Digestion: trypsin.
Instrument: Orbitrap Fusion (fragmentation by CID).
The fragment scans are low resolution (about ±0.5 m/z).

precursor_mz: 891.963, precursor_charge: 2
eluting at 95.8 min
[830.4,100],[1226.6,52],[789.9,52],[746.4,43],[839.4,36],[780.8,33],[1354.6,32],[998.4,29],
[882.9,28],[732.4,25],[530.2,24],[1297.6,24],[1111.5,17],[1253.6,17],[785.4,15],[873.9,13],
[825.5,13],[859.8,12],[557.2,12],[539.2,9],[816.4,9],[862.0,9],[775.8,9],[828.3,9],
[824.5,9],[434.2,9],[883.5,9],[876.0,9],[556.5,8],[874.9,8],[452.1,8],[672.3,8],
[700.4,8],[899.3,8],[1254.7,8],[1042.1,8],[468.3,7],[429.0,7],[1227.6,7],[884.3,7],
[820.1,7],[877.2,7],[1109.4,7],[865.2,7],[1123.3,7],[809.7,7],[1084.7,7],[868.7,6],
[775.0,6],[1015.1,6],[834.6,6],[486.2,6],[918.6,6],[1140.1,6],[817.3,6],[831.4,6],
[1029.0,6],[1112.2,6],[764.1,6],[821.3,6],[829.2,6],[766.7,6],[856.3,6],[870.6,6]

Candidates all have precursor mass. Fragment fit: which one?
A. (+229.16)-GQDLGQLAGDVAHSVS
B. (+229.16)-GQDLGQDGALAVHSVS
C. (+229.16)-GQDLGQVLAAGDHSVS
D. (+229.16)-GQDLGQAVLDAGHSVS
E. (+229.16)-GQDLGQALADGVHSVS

D. Matched b and y ions: 10 for A, 10 for B, 13 for C, 20 for D and 12 for E.

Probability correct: 99%
Peaks accounted for:
| m/z | ion |
|---|---|
| 1226.6 | b_10+ |
| 789.9 | b_14++ |
| 746.4 | b_13++ |
| 839.4 | b_15++ |
| 1354.6 | b_12+ |
| 998.4 | b_8+ |
| 882.9 | precursor-H2O++ |
| 530.2 | b_3+ |
| 1297.6 | b_11+ |
| 1111.5 | b_9+ |
| 1253.6 | y_13+ |
| 785.4 | y_8+ |
| 557.2 | y_6+ |
| 539.2 | y_6-H2O+ |
| 828.3 | b_6+ |
| 700.4 | b_5+ |
| 899.3 | b_7+ |
| 1254.7 | y_13+ isotope |
| 429.0 | y_4+ |
| 1227.6 | b_10+ isotope |
| 486.2 | y_5+ |
| 829.2 | b_6+ isotope |